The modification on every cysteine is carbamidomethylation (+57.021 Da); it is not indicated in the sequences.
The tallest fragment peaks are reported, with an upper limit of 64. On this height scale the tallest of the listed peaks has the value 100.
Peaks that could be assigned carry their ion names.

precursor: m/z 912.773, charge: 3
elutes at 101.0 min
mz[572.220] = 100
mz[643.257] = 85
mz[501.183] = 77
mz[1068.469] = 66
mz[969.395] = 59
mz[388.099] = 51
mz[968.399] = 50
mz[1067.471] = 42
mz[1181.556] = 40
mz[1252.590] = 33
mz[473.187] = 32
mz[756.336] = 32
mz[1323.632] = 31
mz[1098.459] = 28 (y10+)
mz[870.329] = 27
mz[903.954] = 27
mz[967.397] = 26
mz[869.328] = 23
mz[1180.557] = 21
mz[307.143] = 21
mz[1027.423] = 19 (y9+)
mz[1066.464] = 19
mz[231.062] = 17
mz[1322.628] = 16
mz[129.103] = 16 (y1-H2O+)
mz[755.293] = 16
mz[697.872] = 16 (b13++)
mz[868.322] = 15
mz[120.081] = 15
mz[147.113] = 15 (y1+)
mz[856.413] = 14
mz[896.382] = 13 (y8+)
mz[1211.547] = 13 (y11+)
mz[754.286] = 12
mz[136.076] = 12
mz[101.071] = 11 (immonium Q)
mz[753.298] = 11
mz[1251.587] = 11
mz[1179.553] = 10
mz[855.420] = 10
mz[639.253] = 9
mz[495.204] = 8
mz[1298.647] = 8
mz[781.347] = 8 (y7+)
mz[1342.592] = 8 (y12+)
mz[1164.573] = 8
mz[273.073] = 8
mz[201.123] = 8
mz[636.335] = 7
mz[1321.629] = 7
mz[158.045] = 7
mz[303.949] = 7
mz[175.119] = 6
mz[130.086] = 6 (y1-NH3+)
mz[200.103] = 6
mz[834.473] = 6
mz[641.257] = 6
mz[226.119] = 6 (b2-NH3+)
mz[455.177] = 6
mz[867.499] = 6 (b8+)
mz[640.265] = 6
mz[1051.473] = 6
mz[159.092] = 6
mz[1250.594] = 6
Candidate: KNQLAAQIQEAQAMLAMDTSETSEK (0.90)
Modified residues: none
Elemental formula: C112H190N32O43S2
Monoisotopic mass: 2735.3106 Da
Explained intensity: 13%
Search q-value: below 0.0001
From protein: Laminin subunit alpha-5 (Lama5, Q61001)
Observed mass: 2735.297 Da

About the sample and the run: Biological source: Mus musculus. The protease here was trypsin. Spectra were acquired by HCD fragmentation; the instrument was Q Exactive HF-X.